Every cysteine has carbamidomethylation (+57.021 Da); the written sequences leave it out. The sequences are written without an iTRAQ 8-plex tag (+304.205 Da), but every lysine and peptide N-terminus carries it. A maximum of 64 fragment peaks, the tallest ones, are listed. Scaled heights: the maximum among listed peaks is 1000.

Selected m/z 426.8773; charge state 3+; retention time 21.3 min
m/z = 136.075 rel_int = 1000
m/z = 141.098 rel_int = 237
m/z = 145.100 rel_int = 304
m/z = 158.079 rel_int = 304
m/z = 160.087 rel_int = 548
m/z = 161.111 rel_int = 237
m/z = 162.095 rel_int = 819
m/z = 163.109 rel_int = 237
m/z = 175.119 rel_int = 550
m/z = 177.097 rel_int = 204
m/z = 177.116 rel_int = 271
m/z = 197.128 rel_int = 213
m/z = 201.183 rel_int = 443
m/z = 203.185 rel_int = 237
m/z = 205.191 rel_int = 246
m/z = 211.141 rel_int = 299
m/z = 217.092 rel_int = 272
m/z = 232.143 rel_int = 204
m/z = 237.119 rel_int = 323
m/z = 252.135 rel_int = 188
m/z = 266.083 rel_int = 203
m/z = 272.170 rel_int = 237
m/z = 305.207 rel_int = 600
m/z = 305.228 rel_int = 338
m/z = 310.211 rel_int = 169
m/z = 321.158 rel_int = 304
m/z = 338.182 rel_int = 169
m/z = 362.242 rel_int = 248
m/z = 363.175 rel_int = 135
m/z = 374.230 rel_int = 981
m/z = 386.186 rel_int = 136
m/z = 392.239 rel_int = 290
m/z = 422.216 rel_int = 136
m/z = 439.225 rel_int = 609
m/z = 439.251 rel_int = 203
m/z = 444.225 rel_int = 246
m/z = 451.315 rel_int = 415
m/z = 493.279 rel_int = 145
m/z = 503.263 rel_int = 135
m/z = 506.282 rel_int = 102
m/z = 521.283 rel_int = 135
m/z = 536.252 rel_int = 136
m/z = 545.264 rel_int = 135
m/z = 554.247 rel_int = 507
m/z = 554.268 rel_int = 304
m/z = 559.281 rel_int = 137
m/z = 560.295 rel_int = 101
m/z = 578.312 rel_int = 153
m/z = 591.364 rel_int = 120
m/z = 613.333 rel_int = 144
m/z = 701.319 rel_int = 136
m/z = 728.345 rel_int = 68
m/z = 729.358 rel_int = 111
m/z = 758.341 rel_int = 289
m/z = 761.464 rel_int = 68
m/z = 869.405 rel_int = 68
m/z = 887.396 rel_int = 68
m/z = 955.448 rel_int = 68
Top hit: SEGFDTYR
Confidence: very strong
Modifications: only the fixed ones
Theoretical neutral mass: 1277.6195 Da
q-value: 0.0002
From protein: DNA sliding clamp PCNA (PCNA, A0ABI7XM71)
Taxon: Felis catus
Order taken from the database: none
Fragment assignments:
136.075,imm(Y)
175.119,y1
321.158,y2-NH3
338.182,y2
392.239,b1
439.225,y3
493.279,a2
521.283,b2
536.252,y4-H2O
554.247,y4
560.295,b3-H2O
578.312,b3
701.319,y5
758.341,y6
887.396,y7

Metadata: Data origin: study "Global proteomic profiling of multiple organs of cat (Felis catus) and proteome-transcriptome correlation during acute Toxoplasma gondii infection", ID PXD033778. Derived from Felis catus. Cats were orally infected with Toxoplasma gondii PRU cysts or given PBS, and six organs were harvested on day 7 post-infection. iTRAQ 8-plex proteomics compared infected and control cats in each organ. Conditions of this sample: time: 7 days post-infection. Protease for the digest: trypsin. The data come from TripleTOF 5600.